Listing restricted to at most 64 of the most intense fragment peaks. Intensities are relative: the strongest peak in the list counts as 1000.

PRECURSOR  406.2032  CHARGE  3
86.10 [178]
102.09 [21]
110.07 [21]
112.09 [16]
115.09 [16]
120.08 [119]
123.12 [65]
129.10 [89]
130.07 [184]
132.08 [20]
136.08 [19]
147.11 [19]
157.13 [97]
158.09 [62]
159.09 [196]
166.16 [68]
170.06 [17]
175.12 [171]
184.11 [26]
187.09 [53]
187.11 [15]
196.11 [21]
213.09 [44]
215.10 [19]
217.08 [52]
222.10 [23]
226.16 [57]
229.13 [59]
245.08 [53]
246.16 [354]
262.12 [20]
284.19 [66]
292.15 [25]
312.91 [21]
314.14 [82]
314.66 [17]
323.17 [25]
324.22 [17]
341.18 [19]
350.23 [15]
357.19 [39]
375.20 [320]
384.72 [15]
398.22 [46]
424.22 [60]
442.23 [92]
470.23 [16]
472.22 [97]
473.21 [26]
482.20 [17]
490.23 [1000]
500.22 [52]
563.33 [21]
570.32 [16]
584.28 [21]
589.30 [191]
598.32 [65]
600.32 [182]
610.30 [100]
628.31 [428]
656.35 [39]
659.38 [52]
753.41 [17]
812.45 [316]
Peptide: KPDTWVDEAR, 0.99
Monoisotopic mass: 1215.5884 Da
Matched intensity: 67%
Bonds covered: 8 of 9
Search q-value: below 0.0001
Stretches of unproven order: K1-P2
Peak assignments: immonium R-17 = 112.09, y1-17 = 158.09, immonium W = 159.09, y1 = 175.12, internal-VD-28 = 187.11, internal-PD = 213.09, internal-VD = 215.10, internal-DT = 217.08, b2 = 226.16, y2-17 = 229.13, internal-DE = 245.08, y2 = 246.16, internal-PDT = 314.14, b5(2+) = 314.66, b3-18 = 323.17, b3 = 341.18, y3-18 = 357.19, y3 = 375.20, b4-18 = 424.22, b4 = 442.23, y4-18 = 472.22, y4 = 490.23, internal-PDTW = 500.22, y5 = 589.30, a5 = 600.32, b5-18 = 610.30, b5 = 628.31

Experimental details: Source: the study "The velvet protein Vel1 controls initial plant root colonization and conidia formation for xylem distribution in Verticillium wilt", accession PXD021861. Species of origin: Verticillium dahliae JR2. Sample details: strain: JR2; material: mycelium; medium: potato dextrose medium; time: 72 h growth; extract: GFP-Trap affinity pull-down. Proteolysis was carried out with trypsin. Analysis was carried out on Q Exactive HF. Note that fragments of known charge are reported as if singly charged.